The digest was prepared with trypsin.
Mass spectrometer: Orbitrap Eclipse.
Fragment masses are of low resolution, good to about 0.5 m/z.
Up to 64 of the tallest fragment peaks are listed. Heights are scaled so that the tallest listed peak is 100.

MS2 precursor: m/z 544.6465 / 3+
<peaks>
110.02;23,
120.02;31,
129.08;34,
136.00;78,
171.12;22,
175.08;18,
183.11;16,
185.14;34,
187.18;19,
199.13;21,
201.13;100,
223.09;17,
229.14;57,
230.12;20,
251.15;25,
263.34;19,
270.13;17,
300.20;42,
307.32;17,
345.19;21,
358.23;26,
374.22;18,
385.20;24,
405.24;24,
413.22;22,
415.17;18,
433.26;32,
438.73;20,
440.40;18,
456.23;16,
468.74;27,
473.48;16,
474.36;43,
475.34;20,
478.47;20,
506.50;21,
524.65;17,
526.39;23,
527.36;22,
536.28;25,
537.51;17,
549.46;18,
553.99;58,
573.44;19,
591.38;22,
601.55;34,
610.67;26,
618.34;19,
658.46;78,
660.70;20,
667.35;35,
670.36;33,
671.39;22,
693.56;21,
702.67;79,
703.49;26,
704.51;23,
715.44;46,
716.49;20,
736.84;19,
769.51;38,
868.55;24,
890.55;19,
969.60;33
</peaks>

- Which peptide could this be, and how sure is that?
  DLALLHTVVGSHLTR
P(correct): 99%
Also possible: none found

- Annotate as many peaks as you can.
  {"175.08": "y(1)", "307.32": "y(5)^2", "670.36": "y(6)", "769.51": "y(7)", "868.55": "y(8)", "969.60": "y(9)", "610.67": "y(11)^2", "667.35": "y(12)^2", "702.67": "y(13)^2", "229.14": "b(2)", "300.20": "b(3)", "413.22": "b(4)", "201.13": "a(2)", "385.20": "y(7)^2 or a(4)", "526.39": "y(4) or b(5)", "553.99": "y(10)^2 or b(11)^2", "110.02": "immonium H"}

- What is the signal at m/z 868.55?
  The peak at m/z 868.55 belongs to y(8), i.e. the last 8 residues (VVGSHLTR), charge 1+.